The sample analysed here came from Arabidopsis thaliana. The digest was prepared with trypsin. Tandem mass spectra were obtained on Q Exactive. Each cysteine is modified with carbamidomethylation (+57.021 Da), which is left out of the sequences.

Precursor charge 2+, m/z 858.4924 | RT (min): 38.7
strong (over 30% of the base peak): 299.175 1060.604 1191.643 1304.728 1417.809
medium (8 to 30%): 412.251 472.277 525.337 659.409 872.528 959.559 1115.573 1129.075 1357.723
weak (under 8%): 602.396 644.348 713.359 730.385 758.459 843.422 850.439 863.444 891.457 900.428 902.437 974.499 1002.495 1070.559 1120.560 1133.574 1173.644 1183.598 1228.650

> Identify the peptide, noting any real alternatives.
NALIIMTSNVGSLAIAK
Match confidence: 99%
Also possible: none in contention

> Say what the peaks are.
b3 299.175; b4 412.251; b5 525.337; y6 602.396; y13-NH3^2+ 644.348; y7 659.409; y9 872.528; y10 959.559; y11 1060.604; y12-H2O 1173.644; b12-H2O 1183.598; y12 1191.643; y13 1304.728; y14 1417.809

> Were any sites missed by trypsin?
The peptide contains none.

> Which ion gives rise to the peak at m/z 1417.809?
The annotation at m/z 1417.809 is y14, which stands for the last 14 residues (IIMTSNVGSLAIAK), charge 1+.

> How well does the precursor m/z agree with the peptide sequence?
Using the theoretical m/z of 858.4898, one obtains an error of +3.0 ppm.

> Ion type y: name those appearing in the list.
y6, y7, y9, y10, y11, y12, y13 and y14.